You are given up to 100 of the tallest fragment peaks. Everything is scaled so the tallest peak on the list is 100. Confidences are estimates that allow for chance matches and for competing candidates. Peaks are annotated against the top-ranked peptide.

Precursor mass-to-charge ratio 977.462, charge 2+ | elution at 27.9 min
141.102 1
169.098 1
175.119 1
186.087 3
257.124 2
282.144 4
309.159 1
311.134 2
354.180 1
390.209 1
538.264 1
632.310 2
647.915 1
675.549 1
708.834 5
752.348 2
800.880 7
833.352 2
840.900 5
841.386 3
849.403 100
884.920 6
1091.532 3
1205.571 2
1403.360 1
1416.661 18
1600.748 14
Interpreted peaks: 141.102 int(AP-CO); 169.098 int(AP); 175.119 y1; 186.087 b2; 257.124 b3; 282.144 int(PPS); 354.180 b4; 390.209 y3; 538.264 b6; 632.310 y5; 708.834 y11++; 752.348 y12++; 800.880 y13++; 833.352 y6-NH3; 849.403 y14++; 884.920 y15++; 1091.532 y8; 1205.571 y9; 1416.661 y11; 1600.748 y13
Candidate: ANAPPSPNNIQW(diox)NQSQR [highly likely, 90%]
Calculated monoisotopic mass: 1952.9089 Da | Share of listed intensity explained: 93% | Neutral mass: 1952.909 Da

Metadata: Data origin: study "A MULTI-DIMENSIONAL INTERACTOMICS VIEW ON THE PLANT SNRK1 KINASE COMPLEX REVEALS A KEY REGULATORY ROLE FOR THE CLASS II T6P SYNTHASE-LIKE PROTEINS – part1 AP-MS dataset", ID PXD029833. Species sampled: Arabidopsis thaliana. The enzyme used for digestion was trypsin.